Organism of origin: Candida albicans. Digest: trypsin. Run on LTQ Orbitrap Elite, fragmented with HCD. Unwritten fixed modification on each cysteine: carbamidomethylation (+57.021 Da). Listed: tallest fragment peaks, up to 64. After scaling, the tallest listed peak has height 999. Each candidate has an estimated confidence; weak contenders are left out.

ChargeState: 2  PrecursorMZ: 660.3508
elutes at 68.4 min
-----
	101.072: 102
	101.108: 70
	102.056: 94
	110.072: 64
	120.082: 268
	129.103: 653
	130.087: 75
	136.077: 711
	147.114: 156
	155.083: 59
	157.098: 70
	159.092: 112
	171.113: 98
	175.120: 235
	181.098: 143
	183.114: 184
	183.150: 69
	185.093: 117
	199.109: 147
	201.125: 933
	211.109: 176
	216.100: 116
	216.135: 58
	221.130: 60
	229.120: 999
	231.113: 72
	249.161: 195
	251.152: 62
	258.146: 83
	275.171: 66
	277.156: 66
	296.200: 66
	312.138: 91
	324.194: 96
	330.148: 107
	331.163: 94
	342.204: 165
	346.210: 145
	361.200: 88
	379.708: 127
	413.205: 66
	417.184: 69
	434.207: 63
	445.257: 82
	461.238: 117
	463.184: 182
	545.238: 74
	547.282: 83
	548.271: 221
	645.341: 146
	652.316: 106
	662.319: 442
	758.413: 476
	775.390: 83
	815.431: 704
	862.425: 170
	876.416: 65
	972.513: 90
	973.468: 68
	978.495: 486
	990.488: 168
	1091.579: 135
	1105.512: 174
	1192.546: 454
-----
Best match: EVIYGPLSDAQK
Confidence: secure, 99%
PTMs: none | Mass error: +7.7 ppm | Backbone bonds with an ion: 9 of 11 | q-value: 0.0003 | Protein's organism: Candida albicans
Peak assignments: 147.114 y1, 275.171 y2, 346.210 y3, 461.238 y4, 548.271 y5, 758.413 y7, 379.708 y7^2+, 815.431 y8, 978.495 y9, 1091.579 y10, 229.120 b2, 342.204 b3, 129.103 y1-18, 130.087 y1-17, 258.146 y2-17, 211.109 b2-18, 324.194 b3-18, 102.056 a1, 201.125 a2, 155.083 int(GP), 249.161 int(IY-28), 277.156 int(IY), 413.205 int(PLSD), 101.072 Imm-Q, 101.108 Imm-K, 136.077 Imm-Y
Likely also present: KSDQSDLWWR/2 at m/z 660.82, with 175.120 y1, 216.135 b2, 331.163 b3, 361.200 y2, 547.282 y3, 775.390 y5, 862.425 y6, 990.488 y7, 1105.512 y8, 1192.546 y9